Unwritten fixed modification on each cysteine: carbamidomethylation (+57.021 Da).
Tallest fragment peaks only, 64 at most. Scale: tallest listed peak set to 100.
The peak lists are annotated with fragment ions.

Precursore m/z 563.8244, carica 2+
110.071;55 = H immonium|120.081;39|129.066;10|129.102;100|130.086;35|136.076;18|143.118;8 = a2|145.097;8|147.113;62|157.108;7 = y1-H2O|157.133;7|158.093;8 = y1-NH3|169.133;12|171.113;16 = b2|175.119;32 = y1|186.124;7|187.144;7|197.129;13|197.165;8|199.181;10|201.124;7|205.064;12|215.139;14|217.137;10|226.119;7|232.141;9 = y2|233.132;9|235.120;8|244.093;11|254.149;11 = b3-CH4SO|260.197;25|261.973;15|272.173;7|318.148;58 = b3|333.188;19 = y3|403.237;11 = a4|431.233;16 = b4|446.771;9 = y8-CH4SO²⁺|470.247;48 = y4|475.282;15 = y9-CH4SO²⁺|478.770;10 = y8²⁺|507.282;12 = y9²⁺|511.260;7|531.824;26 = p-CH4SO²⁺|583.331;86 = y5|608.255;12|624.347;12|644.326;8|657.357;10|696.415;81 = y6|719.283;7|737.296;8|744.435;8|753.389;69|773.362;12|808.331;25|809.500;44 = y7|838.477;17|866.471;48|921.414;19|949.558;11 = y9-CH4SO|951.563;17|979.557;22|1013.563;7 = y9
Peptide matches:
  LGM[Oxidation]IILHTGR: 99%
PTMs: oxidation on M3
Calculated monoisotopic mass: 1125.6328 Da
Bonds covered: 9 of 9
From protein: Bifunctional purine biosynthesis protein PurH (purH, A0A857DFQ9)
Protein's organism: Dehalobacter restrictus
Observed mass: 1125.634 Da
Residues the ladder does not order: none

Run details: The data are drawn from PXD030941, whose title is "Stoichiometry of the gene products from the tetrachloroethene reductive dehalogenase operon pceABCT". Organism of origin: Dehalobacter restrictus. Digestion enzyme: trypsin. Mass spectrometer: Orbitrap Exploris 480. Fragmentation method: HCD.